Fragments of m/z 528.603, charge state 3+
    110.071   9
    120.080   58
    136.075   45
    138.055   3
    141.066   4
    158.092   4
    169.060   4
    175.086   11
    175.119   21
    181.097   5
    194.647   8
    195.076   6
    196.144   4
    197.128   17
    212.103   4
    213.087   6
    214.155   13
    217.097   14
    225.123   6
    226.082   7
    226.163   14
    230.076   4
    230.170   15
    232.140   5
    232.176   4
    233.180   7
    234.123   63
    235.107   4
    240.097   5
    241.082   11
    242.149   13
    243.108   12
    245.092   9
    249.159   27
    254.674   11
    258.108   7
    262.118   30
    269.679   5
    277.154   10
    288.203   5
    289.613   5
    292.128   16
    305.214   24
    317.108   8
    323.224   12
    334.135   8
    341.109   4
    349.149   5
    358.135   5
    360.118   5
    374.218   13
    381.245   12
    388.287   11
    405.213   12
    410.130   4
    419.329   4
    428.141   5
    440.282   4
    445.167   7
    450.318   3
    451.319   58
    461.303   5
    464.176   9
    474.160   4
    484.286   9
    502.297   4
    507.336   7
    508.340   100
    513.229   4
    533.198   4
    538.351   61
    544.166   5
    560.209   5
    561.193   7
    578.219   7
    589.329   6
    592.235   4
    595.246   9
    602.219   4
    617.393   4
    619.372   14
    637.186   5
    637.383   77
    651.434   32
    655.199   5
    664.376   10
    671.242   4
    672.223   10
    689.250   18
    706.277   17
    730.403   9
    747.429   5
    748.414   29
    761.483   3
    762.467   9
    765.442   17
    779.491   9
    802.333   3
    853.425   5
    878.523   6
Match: NFSDNQLQEGK[TMTpro]
Estimated confidence: 0.99
Not ruled out: nothing close
Calculated mass: 1582.7912 Da
Share of listed intensity explained: 54%
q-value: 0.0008
Protein's organism: Homo sapiens
Observed mass: 1582.787 Da
Residues the ladder does not order: N1-F2
Explained peaks: imm. F at 120.080 | int. QL-CO at 214.155 | int. FS-H2O at 217.097 | y1 2+ at 226.163 | int. DN at 230.076 | a2 at 234.123 | int. FS at 235.107 | int. QE-H2O at 240.097 | int. QL at 242.149 | int. NQ at 243.108 | b2-NH3 at 245.092 | y2 2+ at 254.674 | int. QE at 258.108 | b2 at 262.118 | intact tag at 305.214 | int. SDN at 317.108 | b3 at 349.149 | int. DNQ at 358.135 | y4-H2O 2+ at 374.218 | int. SDNQ at 445.167 | y1 at 451.319 | b4 at 464.176 | y2 at 508.340 | b5-H2O at 560.209 | b5-NH3 at 561.193 | b5 at 578.219 | y3-H2O at 619.372 | y3 at 637.383 | b6-NH3 at 689.250 | b6 at 706.277 | y4-H2O at 747.429 | y4-NH3 at 748.414 | y4 at 765.442 | b7-NH3 at 802.333 | y5 at 878.523

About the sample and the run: Organism(s): Homo sapiens. enzyme=trypsin. Acquisition details: instrument Orbitrap Exploris 480, fragmentation HCD.